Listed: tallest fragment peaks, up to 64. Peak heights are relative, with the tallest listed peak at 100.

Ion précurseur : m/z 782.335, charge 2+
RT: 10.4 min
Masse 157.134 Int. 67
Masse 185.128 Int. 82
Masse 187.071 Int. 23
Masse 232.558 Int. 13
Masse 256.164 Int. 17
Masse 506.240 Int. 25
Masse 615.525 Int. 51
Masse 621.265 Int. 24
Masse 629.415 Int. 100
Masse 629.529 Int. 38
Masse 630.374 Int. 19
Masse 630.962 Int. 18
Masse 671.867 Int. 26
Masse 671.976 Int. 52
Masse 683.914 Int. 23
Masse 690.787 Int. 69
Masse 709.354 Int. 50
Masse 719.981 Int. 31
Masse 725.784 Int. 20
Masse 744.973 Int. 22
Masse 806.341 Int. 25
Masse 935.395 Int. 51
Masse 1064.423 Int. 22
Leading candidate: LAADEEENADNNMK (prob. 0.99)
Modifications: none
Calculated monoisotopic mass: 1562.6519 Da
Explained intensity: 38%
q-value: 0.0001
From protein: Transferrin receptor protein 1 (Tfrc, Q62351)
Protein positions: 40-53
Protein's organism: Mus musculus
Precursor neutral mass: 1562.655 Da
Ions assigned: 506.240 -> y4; 621.265 -> y5; 806.341 -> y7; 935.395 -> y8; 1064.423 -> y9; 725.784 -> y13++; 185.128 -> b2; 256.164 -> b3; 157.134 -> a2

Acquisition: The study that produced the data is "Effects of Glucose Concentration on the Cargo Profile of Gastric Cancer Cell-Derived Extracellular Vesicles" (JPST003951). Sample organism: Mus musculus. Sample details: strain: GAN-KP gastric cancer cells; material: extracellular vesicles from conditioned medium. Proteins were cut into peptides with trypsin. Measured on Q Exactive.